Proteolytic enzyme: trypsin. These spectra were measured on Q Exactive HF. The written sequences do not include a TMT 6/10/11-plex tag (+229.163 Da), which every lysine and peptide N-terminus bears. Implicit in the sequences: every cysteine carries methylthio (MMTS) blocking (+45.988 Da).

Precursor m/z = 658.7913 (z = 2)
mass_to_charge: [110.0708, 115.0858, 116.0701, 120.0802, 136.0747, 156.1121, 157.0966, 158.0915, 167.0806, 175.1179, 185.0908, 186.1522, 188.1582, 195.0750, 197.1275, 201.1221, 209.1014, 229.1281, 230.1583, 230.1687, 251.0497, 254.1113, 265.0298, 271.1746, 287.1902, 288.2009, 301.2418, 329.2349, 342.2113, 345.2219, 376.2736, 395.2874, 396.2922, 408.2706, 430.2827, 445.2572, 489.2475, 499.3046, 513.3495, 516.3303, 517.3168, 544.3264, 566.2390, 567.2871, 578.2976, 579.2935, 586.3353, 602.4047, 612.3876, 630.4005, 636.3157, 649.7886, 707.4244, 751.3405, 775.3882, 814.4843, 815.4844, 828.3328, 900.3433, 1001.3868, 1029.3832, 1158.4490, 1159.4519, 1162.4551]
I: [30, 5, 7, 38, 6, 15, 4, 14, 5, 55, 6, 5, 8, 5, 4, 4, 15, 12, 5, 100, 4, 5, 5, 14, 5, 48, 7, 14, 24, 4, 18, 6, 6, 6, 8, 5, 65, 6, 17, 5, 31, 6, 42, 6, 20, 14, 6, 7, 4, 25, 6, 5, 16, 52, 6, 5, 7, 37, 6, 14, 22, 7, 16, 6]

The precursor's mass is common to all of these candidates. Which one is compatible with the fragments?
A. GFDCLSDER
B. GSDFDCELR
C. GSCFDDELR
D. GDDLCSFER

Answer: B (GSDFDCELR). Counting the matched b and y ions gives 2 for A, 10 for B, 5 for C and 2 for D.

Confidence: 99%
Ion assignments: imm F (120.0802), y1-NH3 (158.0915), y1 (175.1179), tag ion (230.1687), internal-DC (265.0298), y2-NH3 (271.1746), b1 (287.1902), y2 (288.2009), b3 (489.2475), y4 (566.2390), b4 (636.3157), precursor-H2O(2+) (649.7886), b5 (751.3405), y6 (828.3328), b6 (900.3433), a7 (1001.3868), b7 (1029.3832)